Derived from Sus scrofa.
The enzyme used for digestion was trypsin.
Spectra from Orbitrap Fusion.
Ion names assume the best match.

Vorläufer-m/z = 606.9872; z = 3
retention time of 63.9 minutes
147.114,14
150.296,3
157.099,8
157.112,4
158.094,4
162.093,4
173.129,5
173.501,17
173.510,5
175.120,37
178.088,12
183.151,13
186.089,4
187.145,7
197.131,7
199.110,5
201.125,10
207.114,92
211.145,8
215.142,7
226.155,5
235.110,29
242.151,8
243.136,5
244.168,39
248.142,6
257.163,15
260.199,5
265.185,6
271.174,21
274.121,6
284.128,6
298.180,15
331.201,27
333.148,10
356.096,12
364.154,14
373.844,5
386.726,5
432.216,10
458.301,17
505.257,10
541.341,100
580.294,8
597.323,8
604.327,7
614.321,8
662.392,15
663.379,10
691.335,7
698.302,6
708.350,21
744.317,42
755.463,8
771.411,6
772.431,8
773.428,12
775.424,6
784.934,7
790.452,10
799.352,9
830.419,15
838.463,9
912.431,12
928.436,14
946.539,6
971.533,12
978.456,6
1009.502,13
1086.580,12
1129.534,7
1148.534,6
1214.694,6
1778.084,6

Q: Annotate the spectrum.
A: y1 (147.114) | y2 (244.168) | y3 (331.201) | y5 (541.341) | y5^2 (271.174) | y10 (1086.580) | b2 (235.110) | b3 (364.154) | y2-H2O (226.155) | y3-H2O^2 (157.099) | b7-H2O (830.419) | b10-NH3 (1148.534) | a2 (207.114) | int(LS-CO) (173.129) | int(IP-CO) (183.151) | int(TI-CO) (187.145) | int(TI-H2O) (197.131) | int(LS) (201.125) | int(IP) (211.145) | int(TI) (215.142) | int(LQ) (242.151) | int(EL) (243.136) | int(QK) (257.163) | int(PLS) (298.180)

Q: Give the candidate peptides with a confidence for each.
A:
1. SFELQKDESTIPLSPK (confidence 0.99)

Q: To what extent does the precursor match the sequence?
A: Since the calculated m/z is 606.9876, the error works out to -0.7 ppm.

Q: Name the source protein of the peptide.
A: Mimecan (OGN, A0A8D0X3E2), residues 70 to 85.

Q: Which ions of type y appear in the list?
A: y1, y2, y3, y5 and y10.